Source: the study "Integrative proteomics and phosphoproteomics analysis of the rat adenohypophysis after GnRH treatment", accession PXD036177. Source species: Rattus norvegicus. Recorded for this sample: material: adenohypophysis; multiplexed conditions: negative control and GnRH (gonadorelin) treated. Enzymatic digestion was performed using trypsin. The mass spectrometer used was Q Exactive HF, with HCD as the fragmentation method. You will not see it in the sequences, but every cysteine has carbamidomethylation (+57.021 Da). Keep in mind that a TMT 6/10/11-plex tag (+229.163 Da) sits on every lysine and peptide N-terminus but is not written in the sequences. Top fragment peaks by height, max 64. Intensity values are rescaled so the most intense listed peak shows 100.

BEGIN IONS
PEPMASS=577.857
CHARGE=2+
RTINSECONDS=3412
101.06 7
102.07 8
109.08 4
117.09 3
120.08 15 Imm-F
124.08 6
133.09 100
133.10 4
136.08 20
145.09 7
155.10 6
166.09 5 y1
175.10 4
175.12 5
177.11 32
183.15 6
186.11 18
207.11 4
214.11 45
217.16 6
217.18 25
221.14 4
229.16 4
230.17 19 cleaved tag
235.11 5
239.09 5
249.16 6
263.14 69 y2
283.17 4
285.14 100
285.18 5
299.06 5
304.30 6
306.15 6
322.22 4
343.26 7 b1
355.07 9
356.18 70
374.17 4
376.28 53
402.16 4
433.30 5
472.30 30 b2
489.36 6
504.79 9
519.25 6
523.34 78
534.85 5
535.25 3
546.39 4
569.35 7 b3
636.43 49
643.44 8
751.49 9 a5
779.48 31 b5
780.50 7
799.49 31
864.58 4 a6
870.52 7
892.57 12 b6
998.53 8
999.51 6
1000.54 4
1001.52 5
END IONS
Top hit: LEPPLIPF
Estimated confidence: secure
Modified residues: only the fixed ones
Formula: C55[13C]4H92N9[15N]O13
Calculated monoisotopic mass: 1153.6950 Da
Explained intensity: 20%
Observed mass: 1153.699 Da